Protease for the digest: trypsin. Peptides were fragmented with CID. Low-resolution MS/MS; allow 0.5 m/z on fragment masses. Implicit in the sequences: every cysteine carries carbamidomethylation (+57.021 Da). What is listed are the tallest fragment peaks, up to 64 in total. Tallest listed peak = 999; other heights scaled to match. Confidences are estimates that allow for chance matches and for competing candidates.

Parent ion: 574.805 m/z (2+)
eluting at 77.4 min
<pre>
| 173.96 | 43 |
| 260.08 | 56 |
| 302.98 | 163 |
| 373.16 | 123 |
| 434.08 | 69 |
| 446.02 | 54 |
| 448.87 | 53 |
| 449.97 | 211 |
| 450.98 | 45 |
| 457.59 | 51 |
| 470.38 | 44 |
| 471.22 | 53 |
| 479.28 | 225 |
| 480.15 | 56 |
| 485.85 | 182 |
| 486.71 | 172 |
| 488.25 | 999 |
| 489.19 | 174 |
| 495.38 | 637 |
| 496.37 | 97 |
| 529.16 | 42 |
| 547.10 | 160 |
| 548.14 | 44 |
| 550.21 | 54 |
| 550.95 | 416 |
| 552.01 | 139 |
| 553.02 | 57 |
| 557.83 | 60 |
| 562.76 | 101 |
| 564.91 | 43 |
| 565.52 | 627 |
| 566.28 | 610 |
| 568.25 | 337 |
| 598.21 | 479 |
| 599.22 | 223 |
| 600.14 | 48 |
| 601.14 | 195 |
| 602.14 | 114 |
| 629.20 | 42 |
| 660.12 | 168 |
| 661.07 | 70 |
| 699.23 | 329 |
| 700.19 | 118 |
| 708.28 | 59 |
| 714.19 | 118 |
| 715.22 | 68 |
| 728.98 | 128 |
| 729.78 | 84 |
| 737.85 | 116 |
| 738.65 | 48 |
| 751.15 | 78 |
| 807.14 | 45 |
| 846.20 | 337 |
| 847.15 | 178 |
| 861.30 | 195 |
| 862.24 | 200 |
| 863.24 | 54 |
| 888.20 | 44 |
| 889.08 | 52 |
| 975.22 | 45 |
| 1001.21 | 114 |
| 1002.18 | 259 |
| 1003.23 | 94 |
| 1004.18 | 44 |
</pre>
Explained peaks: 260.08 [y2+], 373.16 [y3+], 598.21 [y5+], 699.23 [y6+], 846.20 [y7+], 975.22 [y8+], 488.25 [y8++], 173.96 [b1+], 302.98 [b2+], 449.97 [b3+], 550.95 [b4+], 889.08 [b7+], 1002.18 [b8+], 479.28 [y8-H2O++], 565.52 [parent-H2O++], 450.98 [b3+ 13C], 552.01 [b4+ 13C], 599.22 [y5+ 13C], 700.19 [y6+ 13C], 847.15 [y7+ 13C], 1003.23 [b8+ 13C]
Leading candidate: [+42.0106]-MEFTPQLLK
Match probability: 0.98
Molecular formula: C53H85N11O15S
Calculated monoisotopic mass: 1147.5947 Da
Intensity explained: 50%
Backbone bonds with an ion: 7 of 8